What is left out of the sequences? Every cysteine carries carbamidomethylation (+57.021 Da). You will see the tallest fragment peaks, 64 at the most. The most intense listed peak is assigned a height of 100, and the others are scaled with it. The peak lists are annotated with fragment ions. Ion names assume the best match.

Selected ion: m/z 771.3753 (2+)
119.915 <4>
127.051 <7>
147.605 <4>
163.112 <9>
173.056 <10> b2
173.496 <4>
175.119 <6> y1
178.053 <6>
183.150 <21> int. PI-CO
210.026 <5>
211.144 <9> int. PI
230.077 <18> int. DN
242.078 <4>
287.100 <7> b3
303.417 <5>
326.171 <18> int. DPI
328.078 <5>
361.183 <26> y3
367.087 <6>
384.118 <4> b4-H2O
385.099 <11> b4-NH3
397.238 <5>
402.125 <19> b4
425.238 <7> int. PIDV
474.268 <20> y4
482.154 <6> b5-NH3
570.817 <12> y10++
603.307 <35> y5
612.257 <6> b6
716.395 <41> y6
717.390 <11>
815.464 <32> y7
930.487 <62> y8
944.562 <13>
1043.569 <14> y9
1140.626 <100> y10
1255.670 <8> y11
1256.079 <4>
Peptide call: GDNDPIDVIEIGER, probability 99%
Mods: none | Chemical formula: C64H104N18O26 | Precursor error: -0.6 ppm | Backbone bonds with an ion: 11 of 13

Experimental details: The peptides result from digestion with trypsin. Instrument: Q Exactive; fragmentation: HCD.